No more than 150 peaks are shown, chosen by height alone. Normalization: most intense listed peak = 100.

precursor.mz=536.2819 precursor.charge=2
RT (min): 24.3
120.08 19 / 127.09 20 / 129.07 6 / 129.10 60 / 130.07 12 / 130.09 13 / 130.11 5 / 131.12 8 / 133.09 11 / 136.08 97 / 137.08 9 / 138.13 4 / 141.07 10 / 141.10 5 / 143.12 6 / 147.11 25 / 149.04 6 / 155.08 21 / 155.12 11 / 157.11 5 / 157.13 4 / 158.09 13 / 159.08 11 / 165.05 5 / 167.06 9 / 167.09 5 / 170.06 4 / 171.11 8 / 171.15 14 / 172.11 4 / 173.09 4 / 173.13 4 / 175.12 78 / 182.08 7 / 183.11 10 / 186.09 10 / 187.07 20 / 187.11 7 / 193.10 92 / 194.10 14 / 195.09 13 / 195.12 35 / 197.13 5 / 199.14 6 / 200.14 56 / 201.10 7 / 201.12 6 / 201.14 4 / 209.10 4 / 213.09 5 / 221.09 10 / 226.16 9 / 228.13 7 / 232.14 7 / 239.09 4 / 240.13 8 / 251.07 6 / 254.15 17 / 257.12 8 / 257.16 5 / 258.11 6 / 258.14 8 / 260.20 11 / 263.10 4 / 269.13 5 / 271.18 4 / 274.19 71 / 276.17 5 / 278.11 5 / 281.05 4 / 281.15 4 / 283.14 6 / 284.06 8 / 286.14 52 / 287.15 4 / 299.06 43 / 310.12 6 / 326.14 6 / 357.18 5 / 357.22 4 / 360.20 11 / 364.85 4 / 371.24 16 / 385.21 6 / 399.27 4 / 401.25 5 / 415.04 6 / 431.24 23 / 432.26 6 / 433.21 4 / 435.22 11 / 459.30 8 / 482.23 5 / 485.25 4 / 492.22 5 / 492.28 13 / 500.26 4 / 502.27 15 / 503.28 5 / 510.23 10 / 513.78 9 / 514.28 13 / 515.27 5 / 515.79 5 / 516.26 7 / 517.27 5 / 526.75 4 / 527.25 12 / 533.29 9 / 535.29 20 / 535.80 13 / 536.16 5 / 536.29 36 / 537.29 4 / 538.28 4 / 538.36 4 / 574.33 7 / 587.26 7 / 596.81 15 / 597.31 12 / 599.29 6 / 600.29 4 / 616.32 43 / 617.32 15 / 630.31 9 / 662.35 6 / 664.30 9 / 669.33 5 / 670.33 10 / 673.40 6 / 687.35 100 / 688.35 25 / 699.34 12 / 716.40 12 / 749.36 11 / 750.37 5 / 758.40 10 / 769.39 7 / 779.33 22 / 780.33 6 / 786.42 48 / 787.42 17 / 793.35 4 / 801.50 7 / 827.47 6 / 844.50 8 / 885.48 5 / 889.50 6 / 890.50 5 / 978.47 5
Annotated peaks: y1 +R 175.12; y3 +GQ 360.20; y4 +A 431.24; y6 +NA 616.32; y7 +A 687.35; y8 +V 786.42; y9 +V 885.48; b2 +AD 187.07; b3 +V 286.14; b4 +V 385.21; b9 769.39; y1-H2O 157.11; y1-NH3 158.09; y5-NH3 485.25; y6-NH3 599.29; y7-NH3 670.33; a2 159.08; a3 258.14; a4 357.22; int ANA 257.12; b3 iso1 287.15; y6-NH3 iso1 600.29; y6 iso1 617.32; y7 iso1 688.35; y8 iso1 787.42
Candidate: ADVVANAAGQR, 99%
Chemical formula: C43H74N16O16 | Intensity explained: 27% | Cleavages seen: 8 of 10 | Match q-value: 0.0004 | Protein's organism: Salpingoeca rosetta | Measured neutral mass: 1070.549 Da | Residues the ladder does not order: A1-D2, N6-A7

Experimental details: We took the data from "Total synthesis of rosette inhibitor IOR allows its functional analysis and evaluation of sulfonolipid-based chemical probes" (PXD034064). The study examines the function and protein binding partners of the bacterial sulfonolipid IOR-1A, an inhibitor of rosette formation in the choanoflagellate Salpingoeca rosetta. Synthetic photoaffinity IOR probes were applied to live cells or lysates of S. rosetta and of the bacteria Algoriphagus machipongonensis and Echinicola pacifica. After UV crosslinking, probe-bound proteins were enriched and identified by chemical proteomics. Proteolytic enzyme: trypsin.